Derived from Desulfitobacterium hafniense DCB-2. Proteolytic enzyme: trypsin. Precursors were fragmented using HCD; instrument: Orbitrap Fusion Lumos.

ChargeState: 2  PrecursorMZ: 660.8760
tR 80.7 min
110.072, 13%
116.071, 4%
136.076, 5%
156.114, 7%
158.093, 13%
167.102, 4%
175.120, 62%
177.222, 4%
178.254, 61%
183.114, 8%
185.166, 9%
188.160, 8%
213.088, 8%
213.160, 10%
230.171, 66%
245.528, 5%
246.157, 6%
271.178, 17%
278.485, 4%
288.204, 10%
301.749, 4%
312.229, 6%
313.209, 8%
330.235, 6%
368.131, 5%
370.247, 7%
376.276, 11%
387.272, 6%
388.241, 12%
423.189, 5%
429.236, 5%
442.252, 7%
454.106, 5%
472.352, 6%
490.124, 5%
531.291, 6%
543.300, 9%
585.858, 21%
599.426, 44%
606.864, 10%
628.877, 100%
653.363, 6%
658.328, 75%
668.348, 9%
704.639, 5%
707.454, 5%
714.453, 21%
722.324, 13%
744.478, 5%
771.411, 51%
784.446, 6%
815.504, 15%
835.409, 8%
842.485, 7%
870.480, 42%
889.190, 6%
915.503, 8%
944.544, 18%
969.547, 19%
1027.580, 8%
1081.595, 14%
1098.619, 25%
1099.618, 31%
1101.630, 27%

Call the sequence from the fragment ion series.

The 2+ precursor at m/z 660.8760 corresponds to a neutral mass of 1319.737 Da.

y series, read from the C-terminus, starting from water plus a proton (19.018):
y1 175.120: +156.102 = R
y2 288.204: +113.084 = L/I
y3 387.272: +99.068 = V
y5 599.426: +212.154 = possibly L/I + V (order not shown)
y6 714.453: +115.027 = D
y7 815.504: +101.051 = T
y8 944.544: +129.040 = E
Last y -> MH+ (whole peptide): 376.20 = M(+15.99) with the terminal +229.16

b series, N-terminal end first, starting from the mass of a proton (1.007):
b(n) 722.324: +721.317 = a stretch that the mass alone does not identify
b(n) 835.409: +113.085 = L/I

Given the precursor mass, the b ion at 835.409 and the y ion at 387.272 break bonds that are 99.07 apart: V

The sequence assigned to this spectrum is [TMT6plex]-M[Oxidation]ETDLVVLR, and its computed mass is 1319.732 Da. The ladders do not distinguish L from I.

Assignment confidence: 99%
Ions assigned: 158.093: y1-NH3, 175.120: y1, 230.171: whole tag, 271.178: y2-NH3, 288.204: y2, 312.229: LVV internal, 370.247: y3-NH3, 387.272: y3, 429.236: TDLV internal, 442.252: b2-CH4SO, 543.300: b3-CH4SO, 599.426: y5, 628.877: precursor-CH4SO++, 658.328: b4-CH4SO, 714.453: y6, 722.324: b4, 771.411: b5-CH4SO, 815.504: y7, 835.409: b5, 870.480: b6-CH4SO, 944.544: y8, 969.547: b7-CH4SO